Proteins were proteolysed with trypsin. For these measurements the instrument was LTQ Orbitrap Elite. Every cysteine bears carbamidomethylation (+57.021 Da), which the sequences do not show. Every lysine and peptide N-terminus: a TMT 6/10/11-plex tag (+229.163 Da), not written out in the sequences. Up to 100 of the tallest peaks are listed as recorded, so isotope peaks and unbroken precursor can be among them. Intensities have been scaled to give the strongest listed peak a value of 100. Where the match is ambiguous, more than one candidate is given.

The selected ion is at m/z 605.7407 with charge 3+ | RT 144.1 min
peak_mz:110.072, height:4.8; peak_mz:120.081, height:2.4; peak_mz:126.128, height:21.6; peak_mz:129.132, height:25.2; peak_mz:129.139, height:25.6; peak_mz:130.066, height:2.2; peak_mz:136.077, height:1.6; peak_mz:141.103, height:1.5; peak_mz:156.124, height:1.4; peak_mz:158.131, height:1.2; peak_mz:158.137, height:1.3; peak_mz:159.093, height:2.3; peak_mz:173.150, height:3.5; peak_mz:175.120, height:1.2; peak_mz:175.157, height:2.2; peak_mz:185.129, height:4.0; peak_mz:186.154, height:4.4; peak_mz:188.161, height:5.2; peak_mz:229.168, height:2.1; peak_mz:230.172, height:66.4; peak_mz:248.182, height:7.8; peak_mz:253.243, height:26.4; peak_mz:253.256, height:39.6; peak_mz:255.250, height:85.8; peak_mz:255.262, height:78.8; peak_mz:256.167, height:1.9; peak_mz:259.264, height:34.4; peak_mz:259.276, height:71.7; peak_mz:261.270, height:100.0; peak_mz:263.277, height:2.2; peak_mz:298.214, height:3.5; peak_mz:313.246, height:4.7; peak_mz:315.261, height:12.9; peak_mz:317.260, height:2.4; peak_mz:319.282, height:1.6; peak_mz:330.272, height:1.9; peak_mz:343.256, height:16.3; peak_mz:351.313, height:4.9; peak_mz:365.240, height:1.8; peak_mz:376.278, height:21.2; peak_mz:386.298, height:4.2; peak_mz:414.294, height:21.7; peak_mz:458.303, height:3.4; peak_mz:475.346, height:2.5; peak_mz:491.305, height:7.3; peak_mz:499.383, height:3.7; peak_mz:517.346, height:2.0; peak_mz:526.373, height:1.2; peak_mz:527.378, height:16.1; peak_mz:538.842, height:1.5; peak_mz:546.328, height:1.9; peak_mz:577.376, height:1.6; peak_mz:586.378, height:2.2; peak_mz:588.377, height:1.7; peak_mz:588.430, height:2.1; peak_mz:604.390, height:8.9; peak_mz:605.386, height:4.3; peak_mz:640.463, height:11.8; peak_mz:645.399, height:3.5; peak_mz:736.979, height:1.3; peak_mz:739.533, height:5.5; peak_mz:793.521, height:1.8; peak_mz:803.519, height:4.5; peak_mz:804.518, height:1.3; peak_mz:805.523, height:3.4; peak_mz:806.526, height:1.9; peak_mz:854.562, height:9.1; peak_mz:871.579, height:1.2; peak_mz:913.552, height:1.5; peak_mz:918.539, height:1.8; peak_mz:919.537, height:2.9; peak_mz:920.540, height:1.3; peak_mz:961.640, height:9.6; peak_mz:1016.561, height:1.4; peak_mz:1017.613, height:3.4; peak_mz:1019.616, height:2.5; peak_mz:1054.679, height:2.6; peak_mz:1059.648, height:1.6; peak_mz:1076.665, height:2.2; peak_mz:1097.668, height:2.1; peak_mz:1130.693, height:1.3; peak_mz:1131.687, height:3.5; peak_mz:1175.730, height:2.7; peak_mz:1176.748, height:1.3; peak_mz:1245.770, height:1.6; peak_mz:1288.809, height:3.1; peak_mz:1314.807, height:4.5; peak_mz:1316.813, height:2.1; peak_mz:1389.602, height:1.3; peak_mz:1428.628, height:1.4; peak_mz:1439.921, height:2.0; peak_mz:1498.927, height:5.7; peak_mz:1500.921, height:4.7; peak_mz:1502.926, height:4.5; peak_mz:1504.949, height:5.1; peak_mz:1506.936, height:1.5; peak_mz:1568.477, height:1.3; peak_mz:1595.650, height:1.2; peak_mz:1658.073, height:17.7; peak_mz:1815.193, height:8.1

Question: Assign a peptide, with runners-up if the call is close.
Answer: LAILVDKIDK
Posterior probability: 0.99

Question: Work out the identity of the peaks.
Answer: y1 = 376.278, y2 = 491.305, y4 = 961.640, y5++ = 538.842, y6++ = 588.377, y9++ = 736.979, b1 = 343.256, b2 = 414.294, b3 = 527.378, b4 = 640.463, b5 = 739.533, b6 = 854.562, b9 = 1439.921, y3-H2O = 586.378, y5-NH3 = 1059.648, a1 = 315.261, a2 = 386.298, a3 = 499.383, precursor = 1815.193, intact tag = 230.172, reporter ion = 126.128, reporter ion = 129.132, reporter ion = 129.139

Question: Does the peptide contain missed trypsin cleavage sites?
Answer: The sequence shows 1: after K7.

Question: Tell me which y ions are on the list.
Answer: y1, y2, y4, y5, y6 and y9.

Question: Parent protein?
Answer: Reticulocalbin-3 (MGAL_10B092212B, A0A8B6GTW9), residues 105 to 114.